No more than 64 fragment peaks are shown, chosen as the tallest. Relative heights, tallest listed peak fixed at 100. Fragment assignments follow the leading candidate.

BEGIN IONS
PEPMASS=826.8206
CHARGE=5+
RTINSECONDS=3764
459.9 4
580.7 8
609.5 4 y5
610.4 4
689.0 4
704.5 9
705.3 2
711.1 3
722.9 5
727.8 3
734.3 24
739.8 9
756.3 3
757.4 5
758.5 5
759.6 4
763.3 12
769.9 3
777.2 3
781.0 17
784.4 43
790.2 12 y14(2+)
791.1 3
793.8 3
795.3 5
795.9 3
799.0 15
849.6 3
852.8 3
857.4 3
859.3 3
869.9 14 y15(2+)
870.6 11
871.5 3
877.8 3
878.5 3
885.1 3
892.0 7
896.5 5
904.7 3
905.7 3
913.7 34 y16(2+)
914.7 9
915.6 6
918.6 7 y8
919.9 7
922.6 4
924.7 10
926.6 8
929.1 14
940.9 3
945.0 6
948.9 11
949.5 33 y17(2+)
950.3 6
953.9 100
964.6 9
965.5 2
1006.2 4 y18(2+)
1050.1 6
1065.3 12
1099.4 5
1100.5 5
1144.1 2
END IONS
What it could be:
1. TIVMGVNHTEYQASMD[Carbamidomethyl]VVSNASC[Carbamidomethyl]TTNC[Carbamidomethyl]LAPLVHVLLK (outside chance)
2. TIVMGVNHTEYQASM[Carbamidomethyl]DVVSNASC[Carbamidomethyl]TTNC[Carbamidomethyl]LAPLVHVLLK (outside chance)
3. TIVMGVNH[Carbamidomethyl]TEYQASMDVVSNASC[Carbamidomethyl]TTNC[Carbamidomethyl]LAPLVHVLLK (outside chance)
4. TIVMGVNHTE[Carbamidomethyl]YQASMDVVSNASC[Carbamidomethyl]TTNC[Carbamidomethyl]LAPLVHVLLK (outside chance)

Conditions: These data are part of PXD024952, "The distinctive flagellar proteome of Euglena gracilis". The sample was taken from Euglena gracilis. Experimental condition: strain: Z1; medium: Hutner's medium; material: flagellar fraction. Proteins were digested with trypsin. Peptides were fragmented with CID and the spectra were recorded on LTQ Orbitrap Velos. The fragment scans are low resolution (about ±0.5 m/z).